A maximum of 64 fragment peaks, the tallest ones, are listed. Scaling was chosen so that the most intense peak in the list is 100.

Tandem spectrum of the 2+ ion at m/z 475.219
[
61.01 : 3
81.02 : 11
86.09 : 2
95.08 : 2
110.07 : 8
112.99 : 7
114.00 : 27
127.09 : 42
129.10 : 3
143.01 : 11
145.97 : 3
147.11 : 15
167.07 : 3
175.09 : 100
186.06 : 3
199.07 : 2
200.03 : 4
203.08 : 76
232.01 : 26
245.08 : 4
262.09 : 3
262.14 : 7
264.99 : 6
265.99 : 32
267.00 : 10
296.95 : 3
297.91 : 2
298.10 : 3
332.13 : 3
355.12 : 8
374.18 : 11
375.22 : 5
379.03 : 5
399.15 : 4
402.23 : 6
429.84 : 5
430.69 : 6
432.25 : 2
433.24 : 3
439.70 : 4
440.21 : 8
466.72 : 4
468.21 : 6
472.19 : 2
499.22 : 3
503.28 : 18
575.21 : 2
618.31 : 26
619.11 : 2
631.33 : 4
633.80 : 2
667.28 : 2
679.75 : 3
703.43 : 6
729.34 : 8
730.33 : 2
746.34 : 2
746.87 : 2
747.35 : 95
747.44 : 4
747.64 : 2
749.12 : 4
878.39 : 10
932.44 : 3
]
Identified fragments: 129.10 = y1-H2O; 147.11 = y1; 175.09 = a2; 203.08 = b2; 262.14 = y2; 374.18 = y7^2+; 375.22 = y3; 430.69 = y8-H2O^2+; 432.25 = y4; 439.70 = y8^2+; 503.28 = y5; 575.21 = b6; 618.31 = y6; 729.34 = y7-H2O; 730.33 = y7-NH3; 747.35 = y7; 878.39 = y8
Interpretation: AMEDAGLDK (99%)
Modifications: none; Molecular formula: C38H64N10O16S; Matched intensity: 56%; Bonds covered: 8 of 8; Neutral mass: 948.423 Da; Residues the ladder does not order: none

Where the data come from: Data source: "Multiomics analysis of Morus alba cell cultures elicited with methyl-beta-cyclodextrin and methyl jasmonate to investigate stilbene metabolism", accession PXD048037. Source species: Morus alba. Sample details: material: suspension culture cells; extract: total protein, phenol extraction, tryptic digest. Protein cleavage by trypsin. Setup: 6550 iFunnel Q-TOF LC/MS, CID.